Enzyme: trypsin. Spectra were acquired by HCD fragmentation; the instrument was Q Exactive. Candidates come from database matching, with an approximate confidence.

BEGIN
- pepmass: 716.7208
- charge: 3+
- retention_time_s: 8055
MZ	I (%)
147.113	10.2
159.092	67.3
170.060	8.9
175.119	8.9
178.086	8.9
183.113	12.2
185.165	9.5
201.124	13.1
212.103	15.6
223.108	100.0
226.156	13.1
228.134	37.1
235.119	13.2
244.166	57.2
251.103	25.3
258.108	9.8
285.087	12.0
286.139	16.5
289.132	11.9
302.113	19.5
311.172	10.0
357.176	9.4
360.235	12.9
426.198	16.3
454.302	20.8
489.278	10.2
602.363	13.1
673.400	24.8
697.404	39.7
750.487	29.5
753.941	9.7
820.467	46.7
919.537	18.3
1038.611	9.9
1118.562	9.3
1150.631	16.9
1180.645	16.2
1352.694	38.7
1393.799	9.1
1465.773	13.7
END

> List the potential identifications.
LNAGEVVIGDGGFVFALEK(cam)R
Confidence in the match: 90%

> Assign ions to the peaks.
* 175.119 = y1
* 228.134 = b2
* 258.108 = AGE internal
* 286.139 = GEV internal
* 357.176 = AGEV internal
* 360.235 = y2
* 489.278 = y3
* 602.363 = y4
* 673.400 = y5
* 820.467 = y6
* 919.537 = y7
* 1180.645 = y10
* 1352.694 = y12
* 1465.773 = y13

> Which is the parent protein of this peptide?
Betaine--homocysteine S-methyltransferase 1 (Bhmt, O09171), residues 17 to 36; number of other genes with the same peptide: 1.

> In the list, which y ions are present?
y1, y2, y3, y4, y5, y6, y7, y10, y12 and y13.